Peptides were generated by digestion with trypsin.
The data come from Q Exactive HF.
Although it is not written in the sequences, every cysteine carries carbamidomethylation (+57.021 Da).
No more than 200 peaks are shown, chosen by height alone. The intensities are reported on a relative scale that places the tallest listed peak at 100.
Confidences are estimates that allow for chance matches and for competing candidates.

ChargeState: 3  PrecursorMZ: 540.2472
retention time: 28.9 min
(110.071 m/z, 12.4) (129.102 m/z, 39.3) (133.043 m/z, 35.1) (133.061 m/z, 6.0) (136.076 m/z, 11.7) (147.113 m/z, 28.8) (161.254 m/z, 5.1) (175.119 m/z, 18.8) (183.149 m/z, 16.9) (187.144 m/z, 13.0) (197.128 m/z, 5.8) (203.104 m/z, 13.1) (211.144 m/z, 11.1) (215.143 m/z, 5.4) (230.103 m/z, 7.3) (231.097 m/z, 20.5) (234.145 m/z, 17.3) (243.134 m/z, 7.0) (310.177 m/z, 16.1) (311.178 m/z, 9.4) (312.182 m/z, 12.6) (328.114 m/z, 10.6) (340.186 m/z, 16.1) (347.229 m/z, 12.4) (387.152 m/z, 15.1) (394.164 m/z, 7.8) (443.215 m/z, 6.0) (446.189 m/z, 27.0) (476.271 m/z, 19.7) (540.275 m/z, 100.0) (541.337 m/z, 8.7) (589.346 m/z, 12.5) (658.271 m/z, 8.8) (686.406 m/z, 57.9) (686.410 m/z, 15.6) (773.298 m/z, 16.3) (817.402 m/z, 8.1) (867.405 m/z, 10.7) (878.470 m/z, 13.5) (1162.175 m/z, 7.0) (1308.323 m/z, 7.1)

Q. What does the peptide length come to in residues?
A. Residue count: 14.

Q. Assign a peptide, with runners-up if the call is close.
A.
1) SKDDPDDCPIELSK: 0.99

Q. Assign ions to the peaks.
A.
| m/z | ion |
|---|---|
| 686.406 | y6 |
| 129.102 | y1-H2O |
| 133.043 | immonium C(cam) |
| 147.113 | y1 |
| 446.189 | b4 |
| 476.271 | y4 |
| 234.145 | y2 |
| 773.298 | b7 |
| 340.186 | internal PIE |
| 387.152 | b7++ |
| 347.229 | y3 |
| 328.114 | internal DDP |
| 658.271 | b6 |

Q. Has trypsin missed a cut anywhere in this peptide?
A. 1: after K2.

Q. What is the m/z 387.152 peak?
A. The ion observed at m/z 387.152 is b7++. It represents the first 7 residues (SKDDPDD), charge 2+.